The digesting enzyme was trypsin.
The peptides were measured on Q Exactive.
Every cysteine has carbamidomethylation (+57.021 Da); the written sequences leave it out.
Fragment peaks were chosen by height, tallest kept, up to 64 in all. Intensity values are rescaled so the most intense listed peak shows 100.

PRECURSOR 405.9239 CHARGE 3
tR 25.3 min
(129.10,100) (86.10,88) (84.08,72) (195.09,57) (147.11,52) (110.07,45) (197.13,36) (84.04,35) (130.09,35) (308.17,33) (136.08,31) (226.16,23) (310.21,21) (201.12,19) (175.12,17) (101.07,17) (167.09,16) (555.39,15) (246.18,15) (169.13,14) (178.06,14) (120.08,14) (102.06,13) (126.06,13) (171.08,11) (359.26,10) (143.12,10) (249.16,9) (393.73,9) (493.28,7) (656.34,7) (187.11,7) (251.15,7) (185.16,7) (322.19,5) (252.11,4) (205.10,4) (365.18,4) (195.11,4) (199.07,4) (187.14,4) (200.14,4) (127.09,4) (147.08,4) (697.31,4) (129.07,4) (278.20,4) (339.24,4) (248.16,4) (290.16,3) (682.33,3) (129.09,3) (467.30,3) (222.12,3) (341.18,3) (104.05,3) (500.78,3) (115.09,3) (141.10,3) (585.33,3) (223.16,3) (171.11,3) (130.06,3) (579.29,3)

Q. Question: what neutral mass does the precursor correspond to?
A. 1214.750 Da [(m/z − 1.00728) × 3].

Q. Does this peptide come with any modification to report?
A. No, there is none to report.

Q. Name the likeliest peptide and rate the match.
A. GHLPKQPVIVK - very high, 99%

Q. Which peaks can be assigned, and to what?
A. immonium Q-NH3 (84.04); immonium K-NH3 (84.08); immonium L/I (86.10); immonium Q (101.07); immonium H (110.07); y1-H2O (129.10); y1-NH3 (130.09); y1 (147.11); a2 (167.09); b2 (195.09); y2 (246.18); y5(2+) (278.20); b3-H2O (290.16); b3 (308.17); internal PVI (310.21); b6-H2O(2+) (322.19); internal LPK (339.24); y3 (359.26); internal LPKQ (467.30); y5 (555.39)